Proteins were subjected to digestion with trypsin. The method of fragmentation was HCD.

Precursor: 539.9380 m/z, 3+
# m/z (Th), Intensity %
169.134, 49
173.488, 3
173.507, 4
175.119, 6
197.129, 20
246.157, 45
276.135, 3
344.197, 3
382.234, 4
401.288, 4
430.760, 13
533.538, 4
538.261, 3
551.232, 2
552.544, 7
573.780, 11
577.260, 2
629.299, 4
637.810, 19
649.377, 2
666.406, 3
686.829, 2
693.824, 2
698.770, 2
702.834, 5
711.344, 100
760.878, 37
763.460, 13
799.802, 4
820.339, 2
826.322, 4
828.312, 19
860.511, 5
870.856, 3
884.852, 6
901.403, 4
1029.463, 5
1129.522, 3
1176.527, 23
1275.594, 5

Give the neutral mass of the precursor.
Evaluating 3 × (m/z − 1.00728) gives 1616.792 Da.

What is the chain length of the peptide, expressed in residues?
14 residues long.

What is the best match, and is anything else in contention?
PVFQAVRENSEDAR
Est. probability: 99%

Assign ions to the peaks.
175.119 -> y1 | 246.157 -> y2 | 577.260 -> y5 | 820.339 -> y7 | 538.261 -> y9 2+ | 573.780 -> y10 2+ | 637.810 -> y11 2+ | 711.344 -> y12 2+ | 760.878 -> y13 2+ | 197.129 -> b2 | 344.197 -> b3 | 686.829 -> b12 2+ | 1129.522 -> y10-NH3 | 629.299 -> y11-NH3 2+ | 702.834 -> y12-NH3 2+ | 169.134 -> a2 | 276.135 -> int FQ

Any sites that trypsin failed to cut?
1 in total, after R7.

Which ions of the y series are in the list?
y1, y2, y5, y7, y9, y10, y11, y12 and y13.

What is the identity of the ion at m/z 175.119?
m/z 175.119: y1, the last residue (R), charge 1+.